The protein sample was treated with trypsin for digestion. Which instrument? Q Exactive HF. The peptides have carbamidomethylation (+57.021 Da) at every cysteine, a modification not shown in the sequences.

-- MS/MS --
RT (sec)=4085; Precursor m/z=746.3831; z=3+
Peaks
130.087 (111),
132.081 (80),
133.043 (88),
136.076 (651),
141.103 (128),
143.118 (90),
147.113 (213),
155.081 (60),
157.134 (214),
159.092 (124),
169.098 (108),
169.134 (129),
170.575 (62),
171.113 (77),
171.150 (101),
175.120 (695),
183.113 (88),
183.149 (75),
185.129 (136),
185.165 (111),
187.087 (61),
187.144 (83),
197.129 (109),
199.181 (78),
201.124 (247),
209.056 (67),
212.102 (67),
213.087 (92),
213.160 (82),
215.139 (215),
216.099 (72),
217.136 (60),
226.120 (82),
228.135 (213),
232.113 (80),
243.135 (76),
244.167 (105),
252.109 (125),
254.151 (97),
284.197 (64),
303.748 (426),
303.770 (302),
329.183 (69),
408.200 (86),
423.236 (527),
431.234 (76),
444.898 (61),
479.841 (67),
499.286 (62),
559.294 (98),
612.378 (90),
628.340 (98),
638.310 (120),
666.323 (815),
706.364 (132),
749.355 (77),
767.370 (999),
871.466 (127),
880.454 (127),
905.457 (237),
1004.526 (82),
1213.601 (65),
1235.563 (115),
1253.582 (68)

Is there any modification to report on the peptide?
No reportable modification.

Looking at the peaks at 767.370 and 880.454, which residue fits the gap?
The peaks are 113.084 apart, matching leucine or isoleucine (L/I) with residue mass 113.084.

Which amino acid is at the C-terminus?
It is arginine (R).

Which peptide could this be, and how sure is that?
LGITNLCVIGGDGSLTGADTFR (0.99)

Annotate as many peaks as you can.
133.043 (Imm-C(cam)); 143.118 (a2); 171.113 (b2); 175.120 (y1); 228.135 (IGG internal); 284.197 (b3); 329.183 (ITN internal); 423.236 (y3); 499.286 (b5); 612.378 (b6); 666.323 (y6); 749.355 (y7-H2O); 767.370 (y7); 871.466 (b8); 880.454 (y8); 1235.563 (y13-H2O); 1253.582 (y13)

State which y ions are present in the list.
y1, y3, y6, y7, y8 and y13.

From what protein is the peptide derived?
ATP-dependent 6-phosphofructokinase, muscle type (PFKM, Q867C9), residues 108 to 129.

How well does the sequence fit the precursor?
Error in ppm: +5.2 (calculated m/z 746.3792).